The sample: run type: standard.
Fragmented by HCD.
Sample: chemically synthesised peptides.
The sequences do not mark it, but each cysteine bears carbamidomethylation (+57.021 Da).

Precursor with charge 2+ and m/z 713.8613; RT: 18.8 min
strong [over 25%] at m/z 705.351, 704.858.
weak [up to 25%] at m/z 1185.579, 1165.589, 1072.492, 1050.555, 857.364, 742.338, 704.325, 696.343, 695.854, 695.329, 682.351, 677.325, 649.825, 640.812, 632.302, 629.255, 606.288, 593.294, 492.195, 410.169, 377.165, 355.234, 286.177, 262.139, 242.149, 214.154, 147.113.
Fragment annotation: 147.113 is y1, 214.154 is a2, 242.149 is b2, 262.139 is y2, 355.234 is b3, 377.165 is y3, 492.195 is y4, 593.294 is y10²⁺, 629.255 is y5, 632.302 is b11-NH3²⁺, 640.812 is b11²⁺, 649.825 is y11²⁺, 704.858 is precursor-H2O²⁺, 705.351 is precursor-NH3²⁺, 742.338 is y6, 857.364 is y7, 1050.555 is b9, 1072.492 is y9, 1165.589 is b10, 1185.579 is y10
ID: QLISKDLHDDDK
Assignment confidence: firm
Chemical formula: C60H99N17O23; Theoretical neutral mass: 1425.7100 Da; Precursor error: -1.3 ppm; Observed mass: 1425.708 Da; Residues the ladder does not order: S4-K5